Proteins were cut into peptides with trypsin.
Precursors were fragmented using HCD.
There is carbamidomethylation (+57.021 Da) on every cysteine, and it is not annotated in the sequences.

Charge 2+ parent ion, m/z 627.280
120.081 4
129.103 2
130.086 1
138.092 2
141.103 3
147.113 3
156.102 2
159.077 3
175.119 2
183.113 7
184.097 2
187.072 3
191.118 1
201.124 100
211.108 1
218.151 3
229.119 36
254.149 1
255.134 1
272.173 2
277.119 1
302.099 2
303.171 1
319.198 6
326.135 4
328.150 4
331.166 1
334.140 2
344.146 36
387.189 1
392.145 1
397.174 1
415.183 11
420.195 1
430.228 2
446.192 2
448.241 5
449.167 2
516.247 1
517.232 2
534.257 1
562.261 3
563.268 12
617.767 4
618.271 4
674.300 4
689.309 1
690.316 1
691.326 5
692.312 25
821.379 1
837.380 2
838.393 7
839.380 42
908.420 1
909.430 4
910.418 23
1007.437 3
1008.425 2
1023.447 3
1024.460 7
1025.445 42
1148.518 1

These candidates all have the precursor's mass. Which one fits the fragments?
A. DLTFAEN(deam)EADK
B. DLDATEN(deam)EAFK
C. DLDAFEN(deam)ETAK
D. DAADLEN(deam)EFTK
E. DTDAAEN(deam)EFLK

C; DLDAFEN(deam)ETAK.

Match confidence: 99%
Labelled peaks: immonium F at 120.08, y1-H2O at 129.10, y1-NH3 at 130.09, y1 at 147.11, int DA-CO at 159.08, int DA at 187.07, a2 at 201.12, b2-H2O at 211.11, y2 at 218.15, b2 at 229.12, int FE at 277.12, y3 at 319.20, b3-H2O at 326.14, int DAF at 334.14, b3 at 344.15, a4 at 387.19, int FEN(deam) at 392.15, b4-H2O at 397.17, b4 at 415.18, y7++ at 420.20, y4-H2O at 430.23, y4 at 448.24, y5 at 563.27, p-H2O++ at 618.27, y6-H2O at 674.30, y6 at 692.31, y7 at 839.38, y8 at 910.42, y9-H2O at 1007.44, y9-NH3 at 1008.43, y9 at 1025.45